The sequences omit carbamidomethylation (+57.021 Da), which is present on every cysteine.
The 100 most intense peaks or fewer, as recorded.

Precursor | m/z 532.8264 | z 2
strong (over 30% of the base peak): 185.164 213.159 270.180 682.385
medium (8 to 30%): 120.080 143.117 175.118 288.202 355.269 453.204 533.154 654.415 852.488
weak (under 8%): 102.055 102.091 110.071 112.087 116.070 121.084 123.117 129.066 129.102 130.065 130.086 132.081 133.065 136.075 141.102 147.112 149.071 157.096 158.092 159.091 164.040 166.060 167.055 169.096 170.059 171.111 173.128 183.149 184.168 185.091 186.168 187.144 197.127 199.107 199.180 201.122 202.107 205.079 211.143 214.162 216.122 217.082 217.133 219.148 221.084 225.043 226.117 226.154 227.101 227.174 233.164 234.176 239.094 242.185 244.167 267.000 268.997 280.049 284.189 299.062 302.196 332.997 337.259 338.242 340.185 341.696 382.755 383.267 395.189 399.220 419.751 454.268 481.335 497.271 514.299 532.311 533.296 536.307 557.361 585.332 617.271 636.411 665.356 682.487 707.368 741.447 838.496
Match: LVGIPAPEIR
Chance of being right: 0.99
Chemical formula: C49H85N13O13 | Calculated monoisotopic mass: 1063.6390 Da | Share of listed intensity explained: 66% | Bond coverage: 7 of 9 | Neutral mass: 1063.638 Da | Order taken from the database: L1-V2, P7-E8
Ions assigned:
* 682.385 = y6
* 270.180 = b3
* 185.164 = a2
* 213.159 = b2
* 852.488 = y8
* 288.202 = y2
* 143.117 = internal-GI-28
* 355.269 = a4
* 175.118 = y1
* 497.271 = y4-17
* 129.102 = internal-VG-28
* 157.096 = internal-VG
* 514.299 = y4
* 227.101 = internal-PE
* 341.696 = y6^2
* 169.096 = internal-PA
* 141.102 = internal-PA-28
* 665.356 = y6-17
* 186.168 = a2 M+1
* 340.185 = internal-PEI
* 214.162 = b2 M+1
* 199.107 = internal-PE-28
* 585.332 = y5
* 102.055 = immonium E
* 242.185 = a3
* 158.092 = y1-17
* 395.189 = internal-PAPE
* 183.149 = internal-IP-28
* 171.111 = internal-GI
* 383.267 = b4
* 211.143 = internal-IP
* 112.087 = immonium R-17

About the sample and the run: Proteins were subjected to digestion with trypsin. The data come from Q Exactive. The software merged each recognised isotope cluster into one peak at charge 1.